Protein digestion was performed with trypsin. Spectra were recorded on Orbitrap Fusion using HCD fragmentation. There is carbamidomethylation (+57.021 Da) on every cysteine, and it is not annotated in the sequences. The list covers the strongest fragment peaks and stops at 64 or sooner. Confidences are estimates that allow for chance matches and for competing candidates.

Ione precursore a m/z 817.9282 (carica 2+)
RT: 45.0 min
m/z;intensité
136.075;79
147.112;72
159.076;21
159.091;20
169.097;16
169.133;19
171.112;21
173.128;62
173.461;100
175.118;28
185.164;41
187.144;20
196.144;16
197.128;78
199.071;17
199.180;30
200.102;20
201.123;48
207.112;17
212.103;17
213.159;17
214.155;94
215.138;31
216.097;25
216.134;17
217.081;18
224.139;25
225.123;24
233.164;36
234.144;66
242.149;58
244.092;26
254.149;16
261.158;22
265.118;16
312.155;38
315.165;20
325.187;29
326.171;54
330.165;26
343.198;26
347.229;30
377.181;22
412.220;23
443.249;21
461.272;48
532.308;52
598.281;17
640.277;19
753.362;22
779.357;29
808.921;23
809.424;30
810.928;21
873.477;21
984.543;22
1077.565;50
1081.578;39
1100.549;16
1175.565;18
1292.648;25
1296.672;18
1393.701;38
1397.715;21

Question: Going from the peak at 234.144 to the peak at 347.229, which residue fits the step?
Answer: The spacing of 113.085 matches leucine or isoleucine (L/I), whose residue mass is 113.084.

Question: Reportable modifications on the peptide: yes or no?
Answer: Nope.

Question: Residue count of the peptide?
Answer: A total of 15 residues.

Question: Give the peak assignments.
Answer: 147.112 (y1 +K), 234.144 (y2 +S), 347.229 (y3 +L), 461.272 (y4 +N), 532.308 (y5 +A), 873.477 (y8 +NNI), 1077.565 (y10 +GF), 1292.648 (y12 +SQ), 1393.701 (y13 +T), 242.149 (b2 +QL), 343.198 (b3 +T), 216.134 (y2-H2O), 224.139 (b2-H2O), 225.123 (b2-NH3), 325.187 (b3-H2O), 326.171 (b3-NH3), 412.220 (b4-H2O), 598.281 (b6-NH3), 214.155 (a2), 808.921 (precursor-H2O²⁺), 173.128 (internal LS-CO), 187.144 (internal LT-CO), 197.128 (internal LT-H2O), 201.123 (internal LS), 215.138 (internal LT), 216.097 (internal SQ), 315.165 (internal NLS), 809.424 (precursor-H2O²⁺ 13C)

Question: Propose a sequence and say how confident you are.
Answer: QLTSQGFNNIANLSK (99%)